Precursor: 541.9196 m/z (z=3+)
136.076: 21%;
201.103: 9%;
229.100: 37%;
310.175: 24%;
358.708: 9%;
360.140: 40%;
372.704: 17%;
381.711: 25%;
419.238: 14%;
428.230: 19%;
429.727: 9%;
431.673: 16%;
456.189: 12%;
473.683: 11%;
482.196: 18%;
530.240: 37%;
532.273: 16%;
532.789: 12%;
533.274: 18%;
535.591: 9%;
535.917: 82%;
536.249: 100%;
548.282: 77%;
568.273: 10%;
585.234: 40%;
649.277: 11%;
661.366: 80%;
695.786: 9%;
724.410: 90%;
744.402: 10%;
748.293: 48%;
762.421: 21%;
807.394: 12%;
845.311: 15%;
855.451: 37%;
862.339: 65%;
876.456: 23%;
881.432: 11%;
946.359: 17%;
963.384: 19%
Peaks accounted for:
310.175  y2
585.234  y4
748.293  y5
862.339  y6
431.673  y6(2+)
963.384  y7
482.196  y7(2+)
419.238  b3
548.282  b4
661.366  b5
381.711  b6(2+)
876.456  b7
845.311  y6-NH3
946.359  y7-NH3
473.683  y7-NH3(2+)
744.402  b6-H2O
372.704  b6-H2O(2+)
429.727  b7-H2O(2+)
649.277  b10-NH3(2+)
535.917  precursor-H2O(3+)
536.249  precursor-NH3(3+)
136.076  immonium Y
Rank 1: RYVELTNYC(+57.02)DYK
Estimated confidence: confident
Modifications: carbamidomethylation on C9
Molecular formula: C72H106N18O23S
Calculated mass: 1622.7399 Da
Observed mass: 1622.737 Da
Residues whose order the peaks leave open: R1-V3, C9-D10, Y11-K12

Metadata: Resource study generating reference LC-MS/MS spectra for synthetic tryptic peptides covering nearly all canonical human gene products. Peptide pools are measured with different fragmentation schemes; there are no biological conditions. Conditions of this sample: run type: standard. Spectra were acquired by HCD fragmentation. Origin: chemical peptide synthesis.